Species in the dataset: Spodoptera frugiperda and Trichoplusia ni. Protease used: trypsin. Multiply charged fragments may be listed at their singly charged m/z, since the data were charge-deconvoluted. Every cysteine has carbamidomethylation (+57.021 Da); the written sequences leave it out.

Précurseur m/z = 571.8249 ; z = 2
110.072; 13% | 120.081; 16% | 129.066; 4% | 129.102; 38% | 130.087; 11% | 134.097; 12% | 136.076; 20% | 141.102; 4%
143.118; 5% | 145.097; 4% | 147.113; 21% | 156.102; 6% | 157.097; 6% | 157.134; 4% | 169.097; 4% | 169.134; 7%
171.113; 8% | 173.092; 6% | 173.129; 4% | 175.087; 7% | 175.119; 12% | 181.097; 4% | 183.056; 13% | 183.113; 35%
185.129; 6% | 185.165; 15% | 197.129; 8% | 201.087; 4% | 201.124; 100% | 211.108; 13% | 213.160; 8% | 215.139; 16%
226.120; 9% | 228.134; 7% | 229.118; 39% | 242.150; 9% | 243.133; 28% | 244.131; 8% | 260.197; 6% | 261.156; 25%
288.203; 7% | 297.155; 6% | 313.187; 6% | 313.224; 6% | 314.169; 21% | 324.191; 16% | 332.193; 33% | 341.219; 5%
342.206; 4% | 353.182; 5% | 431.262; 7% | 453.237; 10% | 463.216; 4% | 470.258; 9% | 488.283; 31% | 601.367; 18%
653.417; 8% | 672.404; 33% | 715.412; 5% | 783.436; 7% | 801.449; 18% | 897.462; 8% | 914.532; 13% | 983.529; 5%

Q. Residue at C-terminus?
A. The residue is lysine (K).

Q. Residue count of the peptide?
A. Peptide length = 11 residues.

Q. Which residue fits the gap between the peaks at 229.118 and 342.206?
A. Subtraction gives 113.088, which matches the residue mass of leucine or isoleucine (L/I) (113.084).

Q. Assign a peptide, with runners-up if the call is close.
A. EVLEALGVANK
Match probability: 99%

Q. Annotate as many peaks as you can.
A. y1-18 at 129.10, y1-17 at 130.09, internal LG-28 at 143.12, y1 at 147.11, internal GV at 157.10, internal AL-28 at 157.13, internal LG at 171.11, internal EA-28 at 173.09, internal AL at 185.13, internal VL-28 at 185.17, internal EA at 201.09, a2 at 201.12, b2-18 at 211.11, internal VL at 213.16, internal LE-28 at 215.14, internal GVA at 228.13, b2 at 229.12, internal ALG at 242.15, internal LE at 243.13, y2-17 at 244.13, y2 at 261.16, internal LEA at 314.17, b3-18 at 324.19, y3 at 332.19, internal ALGV at 341.22, b3 at 342.21, y4 at 431.26, b4-18 at 453.24, y5 at 488.28, y6 at 601.37, y7 at 672.40, y8-18 at 783.44, y8 at 801.45, y9 at 914.53

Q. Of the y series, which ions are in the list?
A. y1, y2, y3, y4, y5, y6, y7, y8 and y9.